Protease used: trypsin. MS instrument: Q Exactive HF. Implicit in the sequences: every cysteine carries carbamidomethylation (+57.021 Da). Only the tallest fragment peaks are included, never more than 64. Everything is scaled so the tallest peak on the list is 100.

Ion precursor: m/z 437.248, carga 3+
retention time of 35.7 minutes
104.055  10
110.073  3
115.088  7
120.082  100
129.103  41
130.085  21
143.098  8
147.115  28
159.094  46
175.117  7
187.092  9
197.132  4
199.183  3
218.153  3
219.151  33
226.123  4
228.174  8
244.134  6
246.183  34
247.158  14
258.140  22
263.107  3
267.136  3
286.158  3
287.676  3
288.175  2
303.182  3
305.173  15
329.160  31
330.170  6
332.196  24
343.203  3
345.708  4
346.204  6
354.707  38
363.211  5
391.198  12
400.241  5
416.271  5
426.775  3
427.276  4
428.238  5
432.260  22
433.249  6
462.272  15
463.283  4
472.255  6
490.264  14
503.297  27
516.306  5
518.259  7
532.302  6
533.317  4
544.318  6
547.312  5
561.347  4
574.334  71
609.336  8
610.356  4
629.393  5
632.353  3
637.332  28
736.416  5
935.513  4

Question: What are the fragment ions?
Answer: y1 +K (147.115), y2 +V (246.183), y3 +W (432.260), y4 +A (503.297), y5 +A (574.334), y5++ (287.676), y8 +DFV (935.513), y9++ +K (532.302), b4 (490.264), b5 +F (637.332), b6 +V (736.416), y1-H2O (129.103), y1-NH3 (130.085), b4-H2O (472.255), a2 (219.151), a4 (462.272), int(WV) (286.158), int(AAW) (329.160), int(KDF) (391.198), immonium F (120.082), immonium W (159.094)

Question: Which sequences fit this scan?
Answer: FVKDFVAAWVK
P(correct): 0.99